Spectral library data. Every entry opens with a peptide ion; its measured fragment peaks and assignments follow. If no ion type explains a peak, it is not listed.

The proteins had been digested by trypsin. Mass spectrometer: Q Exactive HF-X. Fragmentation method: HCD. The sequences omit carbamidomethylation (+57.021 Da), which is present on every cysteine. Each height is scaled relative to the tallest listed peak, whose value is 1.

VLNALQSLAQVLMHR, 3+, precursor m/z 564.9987
101.073|0.057 [imm Q]
157.135|0.059 [internal AL-CO]
158.094|0.141 [y1-NH3+]
175.121|0.157 [y1+]
185.130|0.032 [internal AL]
185.167|1.000 [a2+]
186.090|0.173 [internal NA]
200.105|0.033 [internal AQ]
201.126|0.038 [internal SL]
213.163|0.331 [b2+]
216.100|0.024 [internal QS]
228.137|0.088 [internal LN]
242.153|0.103 [internal LQ]
270.149|0.046 [y4-NH3++]
299.175|0.366 [internal LNA]
311.174|0.047 [internal LQS-H2O]
312.184|0.142 [y2+]
327.208|0.116 [b3+]
329.186|0.031 [internal LQS]
392.225|0.022 [y6++]
398.244|0.072 [b4+]
400.223|0.035 [internal ALQS]
443.224|0.223 [y3+]
527.802|0.051 [y9++]
556.310|0.297 [y4+]
582.823|0.069 [y10-H2O++]
591.830|0.115 [y10++]
639.370|0.039 [y11-H2O++]
648.376|0.134 [y11++]
648.874|0.136 [y11++ isotope]
655.379|0.208 [y5+]
683.893|0.097 [y12++]
732.404|0.057 [y13-NH3++]
740.917|0.223 [y13++]
783.438|0.209 [y6+]
797.454|0.060 [y14++]
797.959|0.087 [y14++ isotope]
837.456|0.028 [y7-NH3+]
854.475|0.357 [y7+]
967.555|0.108 [y8+]
1054.596|0.356 [y9+]
1165.620|0.041 [y10-NH3+]
1182.659|0.204 [y10+]
1295.737|0.043 [y11+]
Confidence: 99%

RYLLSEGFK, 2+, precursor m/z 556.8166
101.109|0.027 [imm K]
102.057|0.043 [imm E]
120.083|0.519 [imm F]
129.104|1.000 [y1-H2O+]
130.088|0.253 [y1-NH3+]
136.078|0.066 [imm Y]
147.115|0.441 [y1+]
173.131|0.027 [internal LS-CO]
199.075|0.016 [internal SE-H2O]
201.126|0.027 [internal LS]
217.086|0.018 [internal SE]
276.175|0.097 [y2-H2O+]
294.185|0.115 [y2+]
351.207|0.170 [y3+]
372.709|0.019 [b6-H2O++]
433.262|0.030 [b3+]
462.243|0.018 [y4-H2O+]
463.225|0.123 [y4-NH3+]
474.753|0.032 [b8-H2O++]
480.249|0.023 [y4+]
518.356|0.023 [a4+]
546.347|0.082 [b4+]
547.811|0.052 [prec-H2O++]
548.303|0.099 [prec-NH3++]
567.284|0.049 [y5+]
615.372|0.029 [b5-H2O+]
633.381|0.059 [b5+]
680.373|0.021 [y6+]
734.430|0.061 [a6+]
762.425|0.140 [b6+]
791.449|0.039 [a7+]
793.450|0.023 [y7+]
802.426|0.028 [b7-NH3+]
819.446|0.307 [b7+]
938.522|0.198 [a8+]
956.522|0.025 [y8+]
966.517|0.194 [b8+]
Confidence: 99%

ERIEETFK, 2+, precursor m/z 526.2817
102.057|0.102 [a1+]
112.089|0.060 [imm R-NH3]
120.083|0.769 [imm F]
129.104|0.997 [y1-H2O+]
130.088|0.570 [y1-NH3+]
147.115|1.000 [y1+]
269.129|0.080 [b2-NH3+]
276.173|0.065 [y2-H2O+]
286.155|0.073 [b2+]
294.185|0.285 [y2+]
461.760|0.256 [y7++]
517.279|0.363 [prec-H2O++]
524.280|0.073 [y4+]
528.284|0.141 [b4+]
657.329|0.319 [b5+]
730.382|0.122 [a6+]
740.372|0.189 [b6-H2O+]
758.378|0.461 [b6+]
877.458|0.290 [a7+]
887.433|0.060 [b7-H2O+]
905.449|0.358 [b7+]
Confidence: 99%